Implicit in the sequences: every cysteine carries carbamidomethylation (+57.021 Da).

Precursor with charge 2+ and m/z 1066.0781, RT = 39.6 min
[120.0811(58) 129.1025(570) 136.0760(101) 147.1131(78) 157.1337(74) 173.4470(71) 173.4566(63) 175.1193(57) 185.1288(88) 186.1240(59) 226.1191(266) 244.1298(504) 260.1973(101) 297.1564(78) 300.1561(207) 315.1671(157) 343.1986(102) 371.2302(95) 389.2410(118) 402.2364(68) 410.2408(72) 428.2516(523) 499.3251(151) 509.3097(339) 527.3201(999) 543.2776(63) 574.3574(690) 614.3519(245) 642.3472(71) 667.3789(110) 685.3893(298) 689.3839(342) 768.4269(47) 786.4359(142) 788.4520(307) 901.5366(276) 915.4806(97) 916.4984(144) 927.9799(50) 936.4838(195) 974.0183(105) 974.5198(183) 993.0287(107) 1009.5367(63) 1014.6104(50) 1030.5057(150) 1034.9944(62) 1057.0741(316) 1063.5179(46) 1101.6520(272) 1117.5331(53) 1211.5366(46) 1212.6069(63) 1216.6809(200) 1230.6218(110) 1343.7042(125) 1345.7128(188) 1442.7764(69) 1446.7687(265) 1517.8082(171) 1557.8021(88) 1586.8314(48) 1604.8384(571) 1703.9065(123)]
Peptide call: LADKVSATEDSIIVDGKEIK [high, 99%]
Modified residues: none
Calculated mass: 2130.1420 Da
Bonds covered: 18 of 19
Residues the ladder does not order: G16-K17
Labelled peaks: b5 at 527.3201, y5 at 574.3574, y15 at 1604.8384, y1-H2O at 129.1025, b4 at 428.2516, internal DK at 244.1298, y6 at 689.3839, b5-H2O at 509.3097, precursor-H2O^2 at 1057.0741, y7 at 788.4520, b7 at 685.3893, y8 at 901.5366, y10 at 1101.6520, y13 at 1446.7687, b6 at 614.3519, b3 at 300.1561, y11 at 1216.6809, b18^2 at 936.4838, y12 at 1345.7128, y18^2+i at 974.5198, y14 at 1517.8082, internal ADK at 315.1671, y4-H2O at 499.3251, b10 at 1030.5057, y17^2 at 916.4984, b8 at 786.4359, b13 at 1343.7042, y16 at 1703.9065, y3 at 389.2410, b12 at 1230.6218, b7-H2O at 667.3789, b19^2 at 993.0287, y18^2 at 974.0183, internal DKV at 343.1986, y2 at 260.1973, b9 at 915.4806, y3-H2O at 371.2302, b2 at 185.1288, b15 at 1557.8021, y1 at 147.1131, a2 at 157.1337, b4-H2O at 410.2408, b14 at 1442.7764, y19^2 at 1009.5367, b12-H2O at 1212.6069, internal GK at 186.1240, b11 at 1117.5331, b18-NH3^2 at 927.9799, y15-H2O at 1586.8314, b8-H2O at 768.4269

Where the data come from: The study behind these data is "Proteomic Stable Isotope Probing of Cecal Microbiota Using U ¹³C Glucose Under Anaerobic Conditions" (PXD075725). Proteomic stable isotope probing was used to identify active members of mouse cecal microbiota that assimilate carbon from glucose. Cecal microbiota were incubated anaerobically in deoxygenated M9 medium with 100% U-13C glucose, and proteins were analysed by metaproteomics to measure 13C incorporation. Conditions of this sample: organism: mouse cecal microbiota; treatment: 100% U-13C glucose labelling; medium: deoxygenated M9 medium with 0.3 g/L sodium thioglycolate; setting: anaerobic incubation. Cleavage enzyme: trypsin. Instrument: Orbitrap Fusion Lumos (fragmentation by HCD).